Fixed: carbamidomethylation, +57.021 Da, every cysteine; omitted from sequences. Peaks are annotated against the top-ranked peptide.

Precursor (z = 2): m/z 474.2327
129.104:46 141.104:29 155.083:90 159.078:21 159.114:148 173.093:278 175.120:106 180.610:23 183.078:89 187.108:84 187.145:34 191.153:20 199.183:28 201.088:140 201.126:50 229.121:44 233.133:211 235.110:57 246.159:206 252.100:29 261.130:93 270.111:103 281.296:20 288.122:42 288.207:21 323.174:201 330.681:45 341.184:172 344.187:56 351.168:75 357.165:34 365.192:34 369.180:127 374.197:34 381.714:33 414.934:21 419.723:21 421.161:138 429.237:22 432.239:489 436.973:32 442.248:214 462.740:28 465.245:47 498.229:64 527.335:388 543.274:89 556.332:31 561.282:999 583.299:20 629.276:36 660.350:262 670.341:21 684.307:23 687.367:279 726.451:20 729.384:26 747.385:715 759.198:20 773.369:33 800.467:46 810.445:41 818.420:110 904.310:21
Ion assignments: [(175.120, "y1+"), (246.159, "y2+"), (432.239, "y3+"), (561.282, "y4+"), (660.350, "y5+"), (330.681, "y5++"), (747.385, "y6+"), (374.197, "y6++"), (818.420, "y7+"), (201.088, "b2+"), (288.122, "b3+"), (543.274, "y4-H2O+"), (365.192, "y6-H2O++"), (183.078, "b2-H2O+"), (270.111, "b3-H2O+"), (369.180, "b4-H2O+"), (498.229, "b5-H2O+"), (684.307, "b6-H2O+"), (173.093, "a2+"), (159.078, "AS internal"), (159.114, "SV-CO internal"), (187.108, "SV internal"), (201.126, "VE-CO internal"), (229.121, "VE internal")]
Candidates:
- EASVEWAR (99%)
Chemical formula: C41H62N12O14 | Calculated monoisotopic mass: 946.4508 Da | Mass error: +0.0 ppm | Backbone bonds with an ion: 7 of 7 | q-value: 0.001 | Protein match: Pyruvate, phosphate dikinase (A0A0B6VPV3) | Position in protein: 296-303 | Measured neutral mass: 946.451 Da

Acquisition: The origin of the sample is Diplonema papillatum. Nitrogen cavitation lysis, sucrose gradient separation of cytosol and mitochondria; urea lysis, reduction, alkylation, trypsin digestion, C18 microtip cleanup; nanoLC C18 2 h gradient, Orbitrap Elite DDA Top15 HCD, label-free. Conditions of this sample: strain: ATCC 50162; material: cells; medium: ocean salt medium with 1% horse serum and 0.04% yeast extract; time: late exponential phase. The proteins underwent trypsin digestion. These spectra were measured on LTQ Orbitrap Elite. The peak lists were processed by MaxQuant, which moves fragments of known charge to their 1+ m/z.